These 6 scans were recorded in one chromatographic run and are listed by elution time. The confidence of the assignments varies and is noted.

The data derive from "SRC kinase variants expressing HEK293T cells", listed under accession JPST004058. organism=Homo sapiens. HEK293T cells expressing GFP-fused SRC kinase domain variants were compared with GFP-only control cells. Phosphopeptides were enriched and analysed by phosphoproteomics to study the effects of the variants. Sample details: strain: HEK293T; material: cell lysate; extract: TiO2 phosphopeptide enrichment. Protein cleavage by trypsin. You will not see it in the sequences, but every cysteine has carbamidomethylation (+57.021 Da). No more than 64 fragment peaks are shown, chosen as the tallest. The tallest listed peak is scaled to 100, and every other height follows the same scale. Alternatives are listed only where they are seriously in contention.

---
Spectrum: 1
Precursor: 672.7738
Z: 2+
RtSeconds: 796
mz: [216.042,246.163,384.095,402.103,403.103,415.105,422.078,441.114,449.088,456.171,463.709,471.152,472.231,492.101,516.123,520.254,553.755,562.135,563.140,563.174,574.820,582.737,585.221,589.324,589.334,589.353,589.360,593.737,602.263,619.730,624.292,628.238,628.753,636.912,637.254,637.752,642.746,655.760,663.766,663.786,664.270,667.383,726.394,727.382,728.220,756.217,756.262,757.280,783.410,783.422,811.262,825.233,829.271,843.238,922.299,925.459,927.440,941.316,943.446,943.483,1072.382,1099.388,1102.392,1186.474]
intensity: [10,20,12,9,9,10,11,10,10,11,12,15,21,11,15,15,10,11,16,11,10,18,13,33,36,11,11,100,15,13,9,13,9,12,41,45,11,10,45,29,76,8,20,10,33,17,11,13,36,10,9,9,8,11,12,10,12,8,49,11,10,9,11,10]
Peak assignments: 589.334 is y5 | 726.394 is y6 +H | 783.410 is y7 +G | 943.446 is y8 +C | 472.231 is y8(2+) | 1186.474 is y9 +Y(+79.97) | 593.737 is y9(2+) | 637.254 is y10(2+) +S | 402.103 is b3 +ASY(+79.97) | 562.135 is b4 +C | 756.217 is b6 +GH | 1099.388 is b9 +TEI | 463.709 is y8-17(2+) | 585.221 is y9-17(2+) | 628.238 is y10-18(2+) | 628.753 is y10-17(2+) | 384.095 is b3-18 | 728.220 is a6 | 663.766 is prec-18(2+) | 664.270 is prec-17(2+) | 216.042 is imm Y(ph) | 637.752 is y10(2+) iso1
Ranking:
1. ASY(+79.97)CGHTEIAR | 0.99
Calculated mass: 1343.5330 Da; Intensity explained: 55%; Cleavages seen: 7 of 10; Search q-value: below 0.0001; Species: Homo sapiens; Precursor neutral mass: 1343.533 Da; Residues the ladder does not order: T7-I9, A10-R11

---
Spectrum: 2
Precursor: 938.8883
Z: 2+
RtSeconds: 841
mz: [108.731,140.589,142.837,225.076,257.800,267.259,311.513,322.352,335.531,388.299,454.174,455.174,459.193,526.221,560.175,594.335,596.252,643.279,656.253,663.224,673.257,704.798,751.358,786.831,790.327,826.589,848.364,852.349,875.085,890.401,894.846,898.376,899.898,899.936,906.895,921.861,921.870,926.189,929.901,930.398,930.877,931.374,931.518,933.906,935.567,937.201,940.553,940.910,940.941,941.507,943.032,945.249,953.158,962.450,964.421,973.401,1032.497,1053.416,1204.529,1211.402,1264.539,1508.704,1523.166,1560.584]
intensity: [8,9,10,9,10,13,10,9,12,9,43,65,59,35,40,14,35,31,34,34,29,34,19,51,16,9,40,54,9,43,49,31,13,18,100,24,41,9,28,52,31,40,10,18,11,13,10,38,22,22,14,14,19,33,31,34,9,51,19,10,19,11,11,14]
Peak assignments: 454.174 is y3 +M(+15.99)CK | 596.252 is y5 +AA | 1204.529 is y10 | 560.175 is b4 | 673.257 is b5 +L | 906.895 is prec-64(2+)
Ranking:
1. STQY(+79.97)LNQHQTAAM(+15.99)CK | 0.80
2. S(+79.97)TQYLNQHQTAAM(+15.99)CK | 0.10
Species: Homo sapiens; Precursor neutral mass: 1875.762 Da

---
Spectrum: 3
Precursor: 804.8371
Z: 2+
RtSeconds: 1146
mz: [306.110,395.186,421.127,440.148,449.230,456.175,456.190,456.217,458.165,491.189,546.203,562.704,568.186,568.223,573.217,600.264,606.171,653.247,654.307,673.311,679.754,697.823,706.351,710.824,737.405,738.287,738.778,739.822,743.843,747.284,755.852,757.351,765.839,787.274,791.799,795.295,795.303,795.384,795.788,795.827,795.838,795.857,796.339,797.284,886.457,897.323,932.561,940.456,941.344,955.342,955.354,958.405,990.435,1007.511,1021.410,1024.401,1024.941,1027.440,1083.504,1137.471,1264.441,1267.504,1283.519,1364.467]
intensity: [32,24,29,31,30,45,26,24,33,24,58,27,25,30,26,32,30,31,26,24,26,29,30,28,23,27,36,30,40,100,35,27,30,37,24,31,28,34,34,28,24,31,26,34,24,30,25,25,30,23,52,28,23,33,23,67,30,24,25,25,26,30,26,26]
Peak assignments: 654.307 is y5 | 955.354 is b8 | 755.852 is prec-98(2+) | 795.827 is prec-18(2+)
Ranking:
1. GHTLY(+79.97)TSDYTNEK | 0.50
2. GHTLYT(+79.97)SDYTNEK | 0.05
3. something unlisted | 0.45
Precursor neutral mass: 1607.660 Da

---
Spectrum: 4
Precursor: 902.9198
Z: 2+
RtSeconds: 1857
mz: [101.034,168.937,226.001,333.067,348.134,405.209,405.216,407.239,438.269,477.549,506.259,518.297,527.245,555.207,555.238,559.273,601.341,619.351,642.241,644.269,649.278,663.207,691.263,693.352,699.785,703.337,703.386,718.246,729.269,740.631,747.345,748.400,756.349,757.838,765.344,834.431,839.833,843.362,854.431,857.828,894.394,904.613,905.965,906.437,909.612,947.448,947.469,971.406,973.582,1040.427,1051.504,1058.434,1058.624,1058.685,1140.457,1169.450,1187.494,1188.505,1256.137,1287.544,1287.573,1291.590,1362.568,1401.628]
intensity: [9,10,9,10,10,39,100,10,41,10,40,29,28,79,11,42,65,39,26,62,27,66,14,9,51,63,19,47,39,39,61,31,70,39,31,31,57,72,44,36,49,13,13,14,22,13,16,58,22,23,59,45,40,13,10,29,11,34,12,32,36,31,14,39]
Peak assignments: 555.207 is y3 +Y(+79.97)HR | 642.241 is y4 +S | 729.269 is y5 +S | 971.406 is y7 +EL | 1058.434 is y8 +S | 1287.544 is y10 +TQ | 644.269 is y10(2+) | 405.216 is b3 +YLQ | 518.297 is b4 +L | 619.351 is b5 +T | 834.431 is b7 +QS | 1040.427 is y8-18 | 1169.450 is y9-17 | 601.341 is b5-18 | 894.394 is prec-17(2+)
Ranking:
1. YLQLTQSELSSY(+79.97)HR | 0.99
Calculated mass: 1803.8193 Da; Intensity explained: 33%; Cleavages seen: 8 of 13; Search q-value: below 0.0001; Species: Homo sapiens; Precursor neutral mass: 1803.825 Da; Residues the ladder does not order: Y1-Q3, E8-L9, Y12-R14

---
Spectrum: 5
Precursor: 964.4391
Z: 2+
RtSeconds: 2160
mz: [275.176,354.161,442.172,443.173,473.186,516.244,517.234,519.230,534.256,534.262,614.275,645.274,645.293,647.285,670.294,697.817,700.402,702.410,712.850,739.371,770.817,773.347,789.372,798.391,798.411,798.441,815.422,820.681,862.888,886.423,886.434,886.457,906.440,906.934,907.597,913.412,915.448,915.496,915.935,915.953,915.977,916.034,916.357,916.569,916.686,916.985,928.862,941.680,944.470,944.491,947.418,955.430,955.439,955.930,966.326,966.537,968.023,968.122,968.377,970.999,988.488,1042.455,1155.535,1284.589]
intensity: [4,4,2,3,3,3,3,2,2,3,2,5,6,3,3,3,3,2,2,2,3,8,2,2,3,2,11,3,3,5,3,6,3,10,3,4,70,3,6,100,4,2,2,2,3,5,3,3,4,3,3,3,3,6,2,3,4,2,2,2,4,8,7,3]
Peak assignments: 275.176 is y2 +QK | 442.172 is y3 +S(+79.97) | 798.391 is y6 +DKL | 913.412 is y7 +D | 1042.455 is y8 +E | 1155.535 is y9 +L | 354.161 is b3 +(-17.03)-QLE | 517.234 is b4 +Y | 645.293 is b5 +Q | 773.347 is b6 +Q | 886.434 is b7 +L | 700.402 is y6-98 | 815.422 is y7-98 | 944.470 is y8-98 | 697.817 is y11-17(2+) | 915.448 is prec-98(2+) | 955.430 is prec-18(2+) | 955.930 is prec-17(2+) | 534.262 is LEYQ internal | 915.953 is prec-98(2+) iso1
Ranking:
1. (-17.03)-QLEYQQLEDDKLS(+79.97)QK | 0.99
Calculated mass: 1926.8612 Da; Intensity explained: 64%; Cleavages seen: 9 of 14; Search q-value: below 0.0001; Species: Homo sapiens; Precursor neutral mass: 1926.864 Da; Residues the ladder does not order: Q1-E3, D10-L12, Q14-K15

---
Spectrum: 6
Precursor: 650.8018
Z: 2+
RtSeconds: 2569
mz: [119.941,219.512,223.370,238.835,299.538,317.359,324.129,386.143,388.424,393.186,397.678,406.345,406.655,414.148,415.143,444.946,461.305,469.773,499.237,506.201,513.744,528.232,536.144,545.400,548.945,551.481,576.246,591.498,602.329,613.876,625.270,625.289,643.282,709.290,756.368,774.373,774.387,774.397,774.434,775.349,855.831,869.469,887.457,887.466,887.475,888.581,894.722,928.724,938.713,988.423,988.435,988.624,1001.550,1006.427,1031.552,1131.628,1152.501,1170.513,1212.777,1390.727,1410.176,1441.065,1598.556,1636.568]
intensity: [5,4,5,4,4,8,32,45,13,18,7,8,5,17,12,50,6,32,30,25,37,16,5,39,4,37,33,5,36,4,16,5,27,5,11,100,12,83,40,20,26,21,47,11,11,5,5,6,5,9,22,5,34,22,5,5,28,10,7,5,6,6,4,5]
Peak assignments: 774.373 is y7 | 887.466 is y8 +L | 414.148 is b3 +Y(+79.97)GL | 1006.427 is b9 | 756.368 is y7-18 | 988.423 is b9-18 | 576.246 is b10-18(2+) | 386.143 is a3 | 393.186 is PSHA internal | 643.282 is PSHASY internal
Ranking:
1. Y(+79.97)GLLPSHASYL | 0.90
Calculated mass: 1299.5901 Da; Intensity explained: 25%; Cleavages seen: 3 of 10; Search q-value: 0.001; Species: Homo sapiens; Precursor neutral mass: 1299.589 Da; Residues the ladder does not order: Y1-L3, P5-S9, Y10-L11